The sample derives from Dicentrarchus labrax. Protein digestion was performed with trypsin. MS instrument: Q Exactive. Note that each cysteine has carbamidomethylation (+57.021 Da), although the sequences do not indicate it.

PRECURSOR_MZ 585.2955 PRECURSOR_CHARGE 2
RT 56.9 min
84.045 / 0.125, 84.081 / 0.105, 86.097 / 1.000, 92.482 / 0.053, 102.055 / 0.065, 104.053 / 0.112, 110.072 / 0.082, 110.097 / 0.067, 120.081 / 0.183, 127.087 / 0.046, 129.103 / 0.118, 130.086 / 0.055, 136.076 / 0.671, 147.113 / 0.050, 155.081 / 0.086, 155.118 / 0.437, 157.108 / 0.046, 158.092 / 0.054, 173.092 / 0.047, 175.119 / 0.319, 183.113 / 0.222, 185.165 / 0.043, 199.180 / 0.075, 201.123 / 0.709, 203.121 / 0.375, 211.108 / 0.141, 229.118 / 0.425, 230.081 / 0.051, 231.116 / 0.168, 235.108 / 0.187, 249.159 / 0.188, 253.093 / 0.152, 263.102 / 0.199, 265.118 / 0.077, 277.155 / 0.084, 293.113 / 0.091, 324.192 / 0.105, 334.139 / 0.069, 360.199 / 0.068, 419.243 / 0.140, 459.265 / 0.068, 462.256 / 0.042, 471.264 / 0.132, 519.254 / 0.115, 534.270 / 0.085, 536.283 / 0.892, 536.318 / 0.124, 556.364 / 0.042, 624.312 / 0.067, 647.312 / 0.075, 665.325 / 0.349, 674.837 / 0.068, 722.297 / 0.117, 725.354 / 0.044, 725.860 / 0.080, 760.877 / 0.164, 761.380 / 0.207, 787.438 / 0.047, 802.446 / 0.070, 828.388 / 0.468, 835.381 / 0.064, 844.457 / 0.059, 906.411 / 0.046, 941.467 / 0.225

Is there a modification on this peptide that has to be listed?
No, none to report.

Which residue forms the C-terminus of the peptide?
Residue: arginine (R).

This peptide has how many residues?
9 residues long.

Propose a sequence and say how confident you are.
EVLYEPTYR 0.99

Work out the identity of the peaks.
84.05 -> imm. E-H2O, 86.10 -> imm. L/I, 102.06 -> a1, 136.08 -> imm. Y, 157.11 -> y1-H2O, 158.09 -> y1-NH3, 175.12 -> y1, 201.12 -> a2, 211.11 -> b2-H2O, 229.12 -> b2, 249.16 -> int LY-CO, 265.12 -> int TY, 277.16 -> int LY, 293.11 -> int YE, 324.19 -> b3-H2O, 519.25 -> y4-NH3, 536.28 -> y4, 647.31 -> y5-H2O, 665.33 -> y5, 828.39 -> y6, 941.47 -> y7

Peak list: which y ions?
y1, y4, y5, y6 and y7.

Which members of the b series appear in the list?
b2.

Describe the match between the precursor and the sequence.
Calculated m/z: 585.2955; error: 0.0 ppm.

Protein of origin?
UDP-glucuronosyltransferase (LOC127376571, A0A8P4KMC6), residues 429 to 437.